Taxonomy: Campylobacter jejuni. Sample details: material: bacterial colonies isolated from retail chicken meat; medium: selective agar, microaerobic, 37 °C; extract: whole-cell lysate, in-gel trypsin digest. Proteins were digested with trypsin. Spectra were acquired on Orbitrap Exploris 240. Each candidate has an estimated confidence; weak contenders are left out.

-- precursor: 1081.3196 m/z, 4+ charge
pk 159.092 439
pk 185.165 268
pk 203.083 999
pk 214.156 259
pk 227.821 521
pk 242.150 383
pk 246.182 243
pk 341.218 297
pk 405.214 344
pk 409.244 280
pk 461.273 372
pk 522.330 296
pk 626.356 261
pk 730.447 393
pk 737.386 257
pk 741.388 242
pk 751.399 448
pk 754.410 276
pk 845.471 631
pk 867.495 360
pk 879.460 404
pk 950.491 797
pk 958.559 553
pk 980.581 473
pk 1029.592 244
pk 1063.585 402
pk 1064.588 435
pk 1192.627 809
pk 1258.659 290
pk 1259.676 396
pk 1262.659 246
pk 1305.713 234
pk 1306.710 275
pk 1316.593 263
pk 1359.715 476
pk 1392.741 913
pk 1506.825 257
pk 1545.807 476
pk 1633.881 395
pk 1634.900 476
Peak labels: 159.09 is Imm-W, 214.16 is a2, 242.15 is b2, 246.18 is y2, 341.22 is int(LNL), 405.21 is b3, 461.27 is y5, 730.45 is y8, 845.47 is y9, 958.56 is y10, 1029.59 is y11, 1258.66 is y13, 1359.72 is y14, 1545.81 is y15
Peptide call: QLYLTYTNEDVATSVIAGKQQLNLIWTDNAIDGLVGTGVK
Confidence in the match: very likely
Close rivals: -
Mods: none
Formula: C193H309N49O63
Theoretical neutral mass: 4321.2482 Da
Explained intensity: 33%
Source protein: Major outer membrane protein (porA, P80672)
Position in protein: 111-150
Organism: Campylobacter jejuni
Observed mass: 4321.249 Da